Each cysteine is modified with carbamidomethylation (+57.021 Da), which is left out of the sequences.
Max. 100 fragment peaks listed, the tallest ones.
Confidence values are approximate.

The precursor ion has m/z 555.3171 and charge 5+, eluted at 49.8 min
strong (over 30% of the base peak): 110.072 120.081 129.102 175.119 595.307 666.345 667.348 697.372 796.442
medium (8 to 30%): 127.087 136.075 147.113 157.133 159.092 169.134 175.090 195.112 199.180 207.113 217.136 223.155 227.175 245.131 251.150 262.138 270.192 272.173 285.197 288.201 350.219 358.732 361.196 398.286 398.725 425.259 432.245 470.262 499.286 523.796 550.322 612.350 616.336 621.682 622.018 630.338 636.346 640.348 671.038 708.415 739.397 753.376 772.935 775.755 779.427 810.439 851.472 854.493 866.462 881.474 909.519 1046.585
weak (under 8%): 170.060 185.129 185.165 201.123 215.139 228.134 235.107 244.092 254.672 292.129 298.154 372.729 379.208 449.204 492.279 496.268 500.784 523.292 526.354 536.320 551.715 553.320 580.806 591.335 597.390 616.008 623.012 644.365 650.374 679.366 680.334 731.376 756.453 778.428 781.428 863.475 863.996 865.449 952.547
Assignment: RIKQAFQGAVQKELQHIVGSQHIR via the M+1 peak
Match probability: 90%
Elemental formula: C122H203N41O33
Calculated monoisotopic mass: 2770.5467 Da
Share of listed intensity explained: 44%
Bonds covered: 16 of 23
Protein's organism: Homo sapiens
Residues the ladder does not order: R1-I2, Q4-F6, Q7-A9, K12-E13, L14-Q15
Ions assigned: immonium H = 110.072, immonium F = 120.081, b2-NH3++ = 127.087, y1+ = 175.119, internal-HI-CO = 223.155, internal-VQ = 228.134, internal-HI = 251.150, b4-H2O++ = 254.672, b2+ = 270.192, y2+ = 288.201, internal-HIV = 350.219, b6++ = 372.729, internal-LQH = 379.208, b3+ = 398.286, y7++ = 398.725, y3+ = 425.259, b9-NH3++ = 492.279, internal-QKEL = 499.286, b9++ = 500.784, y9++ = 523.796, b10++ = 550.322, precursor-NH3^5 = 551.715, y4+ = 553.320, y15+++ = 591.335, b16+++ = 621.682, b16+++ M+1 = 622.018, y5+ = 640.348, y11++ = 644.365, y6-H2O+ = 679.366, y6+ = 697.372, y13++ = 772.935, y7-H2O+ = 778.428, y7-H2O+ M+1 = 779.427, y7+ = 796.442, b7-H2O+ = 854.493, y8+ = 909.519, y9+ = 1046.585

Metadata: This one is from Homo sapiens. The enzyme used for digestion was trypsin. The peptide ions were fragmented by HCD.